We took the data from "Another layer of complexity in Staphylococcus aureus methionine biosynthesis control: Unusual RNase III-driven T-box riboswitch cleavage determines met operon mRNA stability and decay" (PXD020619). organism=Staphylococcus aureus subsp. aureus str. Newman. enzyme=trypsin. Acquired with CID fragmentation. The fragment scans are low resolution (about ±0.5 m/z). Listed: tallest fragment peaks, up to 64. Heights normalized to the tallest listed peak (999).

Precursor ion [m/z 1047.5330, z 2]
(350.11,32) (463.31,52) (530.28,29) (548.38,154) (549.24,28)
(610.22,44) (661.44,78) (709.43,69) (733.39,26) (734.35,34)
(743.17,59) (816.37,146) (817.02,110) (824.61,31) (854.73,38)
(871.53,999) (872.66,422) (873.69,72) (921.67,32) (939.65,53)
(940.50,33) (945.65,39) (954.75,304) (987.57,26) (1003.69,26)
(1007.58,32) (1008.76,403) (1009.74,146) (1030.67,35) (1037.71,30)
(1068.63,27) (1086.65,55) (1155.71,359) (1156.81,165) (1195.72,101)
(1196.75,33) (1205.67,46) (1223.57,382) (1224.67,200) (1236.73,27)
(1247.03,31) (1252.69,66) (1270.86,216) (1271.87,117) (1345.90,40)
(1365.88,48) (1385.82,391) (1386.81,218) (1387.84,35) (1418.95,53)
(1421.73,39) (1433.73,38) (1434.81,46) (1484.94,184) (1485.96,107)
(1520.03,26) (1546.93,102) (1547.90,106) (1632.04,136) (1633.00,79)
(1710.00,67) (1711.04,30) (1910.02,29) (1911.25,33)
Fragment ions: 548.38 y4, 661.44 y5 +I, 871.53 y7 +PL, 1008.76 y8 +H, 1155.71 y9 +F, 1270.86 y10 +D, 1385.82 y11 +D, 1484.94 y12 +V, 743.17 y12^2, 1632.04 y13 +F, 816.37 y13^2, 954.75 y15^2 +YI, 350.11 b3 +ADY, 463.31 b4 +I, 610.22 b5 +F, 709.43 b6 +V, 824.61 b7 +D, 939.65 b8 +D, 1086.65 b9 +F, 1223.57 b10 +H, 1433.73 b12 +PL, 1546.93 b13 +I, 1710.00 b14 +Y, 1910.02 b16 +TV, 530.28 y4-18, 854.73 y7-17, 1252.69 y10-18, 921.67 b8-18, 1068.63 b9-18, 1205.67 b10-18, 1195.72 a10, 549.24 y4 iso1, 872.66 y7 iso1, 940.50 b8 iso1, 1009.74 y8 iso1, 1156.81 y9 iso1, 1224.67 b10 iso1, 1271.87 y10 iso1, 1386.81 y11 iso1, 1485.96 y12 iso1, 1547.90 b13 iso1, 1633.00 y13 iso1, 1711.04 b14 iso1
Candidates, best first:
#1 ADYIFVDDFHPLIYTVR(+10.01): confident
Modified residues: a heavy SILAC label on R17; Precursor error: +0.8 ppm; Bond coverage: 13 of 16; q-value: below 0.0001; Measured neutral mass: 2093.051 Da